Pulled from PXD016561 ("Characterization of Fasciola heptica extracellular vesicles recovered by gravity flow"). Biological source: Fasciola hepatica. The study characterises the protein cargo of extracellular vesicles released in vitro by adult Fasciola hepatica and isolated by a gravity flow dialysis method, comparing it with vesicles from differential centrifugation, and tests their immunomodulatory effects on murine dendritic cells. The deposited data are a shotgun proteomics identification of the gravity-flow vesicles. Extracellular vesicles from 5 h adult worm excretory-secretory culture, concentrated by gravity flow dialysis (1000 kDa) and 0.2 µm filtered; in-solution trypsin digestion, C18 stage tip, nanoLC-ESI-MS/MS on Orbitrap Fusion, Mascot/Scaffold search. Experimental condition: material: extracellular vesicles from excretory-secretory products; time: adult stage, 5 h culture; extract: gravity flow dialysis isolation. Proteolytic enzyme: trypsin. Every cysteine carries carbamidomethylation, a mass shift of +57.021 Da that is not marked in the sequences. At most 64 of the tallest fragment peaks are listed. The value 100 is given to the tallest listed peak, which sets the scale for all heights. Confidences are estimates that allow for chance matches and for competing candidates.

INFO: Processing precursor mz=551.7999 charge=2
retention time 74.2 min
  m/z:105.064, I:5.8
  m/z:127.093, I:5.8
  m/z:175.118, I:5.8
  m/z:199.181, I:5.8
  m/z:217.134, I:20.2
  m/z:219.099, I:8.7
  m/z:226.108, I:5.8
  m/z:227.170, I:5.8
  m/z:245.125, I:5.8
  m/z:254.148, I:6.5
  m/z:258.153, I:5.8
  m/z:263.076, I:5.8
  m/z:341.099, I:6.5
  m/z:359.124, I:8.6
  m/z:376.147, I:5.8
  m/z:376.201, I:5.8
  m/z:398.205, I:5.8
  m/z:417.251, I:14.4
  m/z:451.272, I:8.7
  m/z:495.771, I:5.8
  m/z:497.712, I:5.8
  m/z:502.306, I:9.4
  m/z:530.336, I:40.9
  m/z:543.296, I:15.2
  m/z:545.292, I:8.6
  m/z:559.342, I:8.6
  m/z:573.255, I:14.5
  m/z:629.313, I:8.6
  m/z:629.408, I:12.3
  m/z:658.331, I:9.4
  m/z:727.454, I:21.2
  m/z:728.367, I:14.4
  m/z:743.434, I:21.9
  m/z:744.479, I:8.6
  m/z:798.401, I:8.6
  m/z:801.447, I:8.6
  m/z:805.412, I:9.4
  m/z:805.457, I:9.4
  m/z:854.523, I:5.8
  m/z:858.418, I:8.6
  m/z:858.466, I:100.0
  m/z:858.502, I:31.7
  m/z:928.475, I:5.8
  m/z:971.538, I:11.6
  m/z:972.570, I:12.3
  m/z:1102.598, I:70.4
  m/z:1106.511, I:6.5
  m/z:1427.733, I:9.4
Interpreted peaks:
* 858.466 = y7
* 530.336 = y4
* 743.434 = y6
* 217.134 = a2
* 543.296 = p-NH3^2
* 417.251 = y3
* 629.408 = y5
* 971.538 = y8
* 175.118 = y1
* 928.475 = b8
Candidates, best first:
1) MIDNVLIER [0.99]
Modified residues: none; Elemental formula: C47H83N13O15S; Calculated mass: 1101.5852 Da; Mass error: +0.0 ppm; Matched intensity: 38%; Neutral mass: 1101.585 Da; Order taken from the database: I7-E8